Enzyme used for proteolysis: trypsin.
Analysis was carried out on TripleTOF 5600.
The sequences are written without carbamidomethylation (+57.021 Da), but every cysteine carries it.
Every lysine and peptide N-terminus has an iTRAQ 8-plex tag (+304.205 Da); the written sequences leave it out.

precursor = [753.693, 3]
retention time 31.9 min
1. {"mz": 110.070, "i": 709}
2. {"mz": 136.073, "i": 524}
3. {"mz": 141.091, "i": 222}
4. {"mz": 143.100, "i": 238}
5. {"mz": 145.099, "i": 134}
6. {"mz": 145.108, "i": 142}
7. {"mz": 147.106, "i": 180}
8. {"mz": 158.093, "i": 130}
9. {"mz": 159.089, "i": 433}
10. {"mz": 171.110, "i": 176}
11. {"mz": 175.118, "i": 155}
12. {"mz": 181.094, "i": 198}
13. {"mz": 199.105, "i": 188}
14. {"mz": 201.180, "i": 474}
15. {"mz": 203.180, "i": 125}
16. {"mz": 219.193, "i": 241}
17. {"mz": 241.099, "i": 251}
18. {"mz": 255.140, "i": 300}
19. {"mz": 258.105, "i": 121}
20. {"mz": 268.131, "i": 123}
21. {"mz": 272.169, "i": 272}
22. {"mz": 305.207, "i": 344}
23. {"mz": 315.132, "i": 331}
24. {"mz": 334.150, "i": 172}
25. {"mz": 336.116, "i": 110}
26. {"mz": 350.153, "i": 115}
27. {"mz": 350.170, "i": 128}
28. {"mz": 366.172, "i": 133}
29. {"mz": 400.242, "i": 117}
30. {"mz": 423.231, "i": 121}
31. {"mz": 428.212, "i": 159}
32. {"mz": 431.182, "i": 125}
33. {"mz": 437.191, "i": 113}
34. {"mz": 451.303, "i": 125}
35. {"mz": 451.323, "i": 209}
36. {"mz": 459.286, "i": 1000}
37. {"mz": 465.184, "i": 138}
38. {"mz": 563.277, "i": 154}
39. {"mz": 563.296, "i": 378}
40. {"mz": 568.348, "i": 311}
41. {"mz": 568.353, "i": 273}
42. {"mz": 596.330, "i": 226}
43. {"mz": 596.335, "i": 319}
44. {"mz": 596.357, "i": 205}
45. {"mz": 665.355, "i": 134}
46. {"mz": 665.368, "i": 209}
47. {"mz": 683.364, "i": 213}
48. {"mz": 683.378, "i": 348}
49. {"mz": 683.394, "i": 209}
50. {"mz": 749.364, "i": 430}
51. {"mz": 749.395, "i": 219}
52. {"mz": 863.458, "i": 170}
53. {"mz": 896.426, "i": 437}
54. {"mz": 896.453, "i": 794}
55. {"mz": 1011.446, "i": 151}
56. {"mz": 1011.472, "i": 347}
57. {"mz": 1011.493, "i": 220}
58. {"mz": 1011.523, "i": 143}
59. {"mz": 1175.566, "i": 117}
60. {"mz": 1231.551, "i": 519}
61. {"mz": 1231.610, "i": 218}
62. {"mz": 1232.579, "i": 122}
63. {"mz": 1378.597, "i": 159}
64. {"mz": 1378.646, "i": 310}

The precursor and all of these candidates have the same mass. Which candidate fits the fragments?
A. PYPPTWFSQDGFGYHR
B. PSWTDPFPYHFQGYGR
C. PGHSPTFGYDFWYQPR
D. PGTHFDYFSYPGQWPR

Chosen: C (PGHSPTFGYDFWYQPR).

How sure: 99%
Peaks accounted for:
* 110.070 = imm. H
* 136.073 = imm. Y
* 158.093 = y1-NH3
* 175.118 = y1
* 199.105 = internal-PT
* 272.169 = y2
* 336.116 = internal-GYD
* 459.286 = b2
* 563.296 = y4
* 568.353 = a3
* 596.335 = b3
* 665.368 = b4-H2O
* 683.378 = b4
* 749.364 = y5
* 863.458 = b6-H2O
* 896.453 = y6
* 1011.472 = y7
* 1231.551 = y9
* 1378.646 = y10